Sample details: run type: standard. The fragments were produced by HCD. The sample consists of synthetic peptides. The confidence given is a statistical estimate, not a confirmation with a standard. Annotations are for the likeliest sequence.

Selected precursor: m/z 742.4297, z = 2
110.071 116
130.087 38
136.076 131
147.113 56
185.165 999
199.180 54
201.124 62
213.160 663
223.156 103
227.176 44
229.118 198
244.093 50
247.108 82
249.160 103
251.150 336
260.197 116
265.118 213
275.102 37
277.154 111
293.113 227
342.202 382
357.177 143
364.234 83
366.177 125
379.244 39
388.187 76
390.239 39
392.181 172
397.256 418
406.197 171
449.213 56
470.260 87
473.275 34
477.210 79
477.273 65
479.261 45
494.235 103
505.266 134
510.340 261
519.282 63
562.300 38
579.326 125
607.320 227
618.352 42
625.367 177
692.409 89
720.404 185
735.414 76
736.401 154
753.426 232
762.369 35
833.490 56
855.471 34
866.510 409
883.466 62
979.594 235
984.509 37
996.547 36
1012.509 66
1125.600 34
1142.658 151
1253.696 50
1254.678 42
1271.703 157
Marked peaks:
y1 +K	147.11
y2 +L	260.20
y3 +H	397.26
y4 +L	510.34
y5 +D	625.37
y6 +Q	753.43
y7 +I	866.51
y8 +L	979.59
y9 +Y	1142.66
y10 +E	1271.70
b2 +IV	213.16
b3 +E	342.20
b4 +Y	505.27
b5 +L	618.35
y1-NH3	130.09
y3-H2O	379.24
y6-H2O	735.41
y6-NH3	736.40
y10-H2O	1253.70
y10-NH3	1254.68
a2	185.17
a4	477.27
internal-LI-CO	199.18
internal-VE-CO	201.12
internal-LH-CO	223.16
internal-LI	227.18
internal-VE	229.12
internal-QD	244.09
internal-YL-CO	249.16
internal-LH	251.15
internal-EY-CO	265.12
internal-EY-H2O	275.10
internal-YL	277.15
internal-EY	293.11
internal-IQD	357.18
internal-LHL	364.23
internal-DLH	366.18
internal-EYL-H2O	388.19
internal-YLI	390.24
internal-VEY	392.18
internal-EYL	406.20
internal-LIQD	470.26
internal-DLHL	479.26
internal-QDLH	494.24
internal-EYLI	519.28
Imm-H	110.07
Imm-Y	136.08
Suggested sequence: IVEYLIQDLHLK - confident
Modifications: none | Error: +0.2 ppm | Intensity explained: 86% | Order taken from the database: I1-V2